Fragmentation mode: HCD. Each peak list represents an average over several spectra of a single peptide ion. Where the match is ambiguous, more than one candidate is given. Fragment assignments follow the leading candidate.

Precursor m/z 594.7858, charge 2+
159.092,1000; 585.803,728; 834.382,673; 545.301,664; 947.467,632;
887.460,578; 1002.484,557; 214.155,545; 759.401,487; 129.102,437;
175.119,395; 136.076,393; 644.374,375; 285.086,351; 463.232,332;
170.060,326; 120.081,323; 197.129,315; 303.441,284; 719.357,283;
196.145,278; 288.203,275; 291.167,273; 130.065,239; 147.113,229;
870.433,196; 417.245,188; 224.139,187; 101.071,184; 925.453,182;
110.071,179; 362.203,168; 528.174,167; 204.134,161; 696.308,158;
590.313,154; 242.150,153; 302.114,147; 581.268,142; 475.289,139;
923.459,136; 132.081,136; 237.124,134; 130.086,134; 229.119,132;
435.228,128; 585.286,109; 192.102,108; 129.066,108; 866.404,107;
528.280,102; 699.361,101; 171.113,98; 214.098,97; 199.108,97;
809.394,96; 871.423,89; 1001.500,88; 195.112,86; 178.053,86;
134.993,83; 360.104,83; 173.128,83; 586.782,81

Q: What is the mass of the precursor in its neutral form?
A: From (m/z − 1.00728) × 2 we get 1187.557 Da.

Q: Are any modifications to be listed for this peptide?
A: Yes, the peptide has deamidation on N2.

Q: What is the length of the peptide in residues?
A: 9 residues.

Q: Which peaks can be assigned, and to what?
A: 101.071: imm(Q) | 159.092: imm(W) | 175.119: y(1) | 285.086: b(2)-NH3 | 288.203: y(2) | 302.114: b(2) | 417.245: y(3) | 435.228: y(7)-H2O 2+ | 528.174: b(4)-NH3 | 528.280: y(4)-NH3 | 545.301: y(4) | 644.374: y(5) | 759.401: y(6) | 870.433: y(7)-NH3 | 871.423: y(7)-NH3 isotope | 887.460: y(7) | 1002.484: y(8)

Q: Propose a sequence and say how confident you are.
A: WN[+0.9840]QDVQELR
Chance of being right: 0.99

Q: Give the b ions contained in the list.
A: b2.

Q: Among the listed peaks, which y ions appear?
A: y1, y2, y3, y4, y5, y6, y7 and y8.